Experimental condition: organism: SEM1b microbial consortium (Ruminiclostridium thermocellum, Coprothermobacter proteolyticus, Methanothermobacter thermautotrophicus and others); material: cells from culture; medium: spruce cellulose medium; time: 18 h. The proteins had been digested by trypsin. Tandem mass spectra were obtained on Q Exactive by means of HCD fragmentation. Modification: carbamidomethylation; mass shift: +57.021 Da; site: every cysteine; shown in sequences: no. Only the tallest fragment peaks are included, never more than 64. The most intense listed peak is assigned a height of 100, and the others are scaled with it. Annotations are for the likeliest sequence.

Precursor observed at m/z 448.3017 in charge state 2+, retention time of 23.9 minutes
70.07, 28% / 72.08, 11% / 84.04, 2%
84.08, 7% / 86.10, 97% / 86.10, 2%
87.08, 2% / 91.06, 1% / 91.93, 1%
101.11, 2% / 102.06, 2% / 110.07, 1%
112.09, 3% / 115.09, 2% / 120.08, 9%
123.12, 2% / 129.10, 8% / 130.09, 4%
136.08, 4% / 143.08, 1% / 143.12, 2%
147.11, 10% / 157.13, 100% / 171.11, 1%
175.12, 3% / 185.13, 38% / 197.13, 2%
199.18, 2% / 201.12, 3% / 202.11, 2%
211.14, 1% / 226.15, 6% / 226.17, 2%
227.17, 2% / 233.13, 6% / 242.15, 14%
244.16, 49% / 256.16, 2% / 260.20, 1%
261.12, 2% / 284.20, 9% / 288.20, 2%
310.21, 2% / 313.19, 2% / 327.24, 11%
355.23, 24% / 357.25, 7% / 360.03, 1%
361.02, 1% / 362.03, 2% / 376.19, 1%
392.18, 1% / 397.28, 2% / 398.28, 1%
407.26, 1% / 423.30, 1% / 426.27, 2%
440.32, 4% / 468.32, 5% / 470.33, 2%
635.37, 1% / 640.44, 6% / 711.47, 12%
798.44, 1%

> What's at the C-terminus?
Lysine, i.e. K.

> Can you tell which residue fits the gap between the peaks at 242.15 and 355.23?
Taking the difference yields 113.08, in agreement with leucine or isoleucine (L/I), residue mass 113.08.

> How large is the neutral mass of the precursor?
894.589 Da; that is (m/z − 1.00728) times 2.

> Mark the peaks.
{"y1 +K": 147.11, "y2 +L": 260.20, "y3 +P": 357.25, "y4 +I": 470.33, "b2 +QL": 242.15, "b3 +L": 355.23, "b4 +A": 426.27, "y1-H2O": 129.10, "y1-NH3": 130.09, "a3": 327.24, "a4": 398.28, "immonium P": 70.07, "immonium Q-NH3": 84.04, "immonium K-NH3": 84.08, "immonium L/I": 86.10, "immonium K": 101.11}

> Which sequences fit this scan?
{"QLLAIPLK": "firm, 99%"}

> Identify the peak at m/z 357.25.
m/z 357.25 corresponds to y3, i.e. the last 3 residues (PLK), charge 1+.

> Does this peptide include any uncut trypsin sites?
It has none.